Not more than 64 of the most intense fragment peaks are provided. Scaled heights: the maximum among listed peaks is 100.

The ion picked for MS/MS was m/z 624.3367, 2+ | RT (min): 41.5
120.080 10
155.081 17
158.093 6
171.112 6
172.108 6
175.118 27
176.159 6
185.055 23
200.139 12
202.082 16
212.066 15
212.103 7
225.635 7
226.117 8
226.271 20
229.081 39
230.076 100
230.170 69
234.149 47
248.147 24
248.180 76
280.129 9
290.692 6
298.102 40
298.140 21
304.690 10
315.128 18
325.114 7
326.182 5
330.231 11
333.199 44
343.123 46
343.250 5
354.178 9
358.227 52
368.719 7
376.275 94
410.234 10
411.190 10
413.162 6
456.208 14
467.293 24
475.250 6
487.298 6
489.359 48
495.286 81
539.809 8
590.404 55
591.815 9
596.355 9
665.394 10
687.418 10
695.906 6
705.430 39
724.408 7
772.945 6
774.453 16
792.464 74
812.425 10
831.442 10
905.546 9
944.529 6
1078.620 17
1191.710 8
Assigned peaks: 229.081 b2; 230.170 whole tag; 315.128 a3; 325.114 b3-H2O; 343.123 b3; 376.275 y1; 456.208 b4; 489.359 y2; 590.404 y3; 687.418 y4-H2O; 705.430 y4; 774.453 y5-H2O; 792.464 y5; 905.546 y6
Proposed peptides:
1. (ac)-ADNLSDTLK(tmt) (very strong, 99%)
Molecular formula: C50[13C]4H91N12[15N]O20
Calculated mass: 1246.6608 Da
Error: -1.6 ppm
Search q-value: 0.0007

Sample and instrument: Organism: Homo sapiens. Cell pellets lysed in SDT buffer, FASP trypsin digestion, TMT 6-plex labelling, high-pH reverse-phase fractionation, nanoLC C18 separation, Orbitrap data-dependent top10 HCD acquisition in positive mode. The protease here was trypsin. Instrument: Orbitrap Fusion (fragmentation by HCD).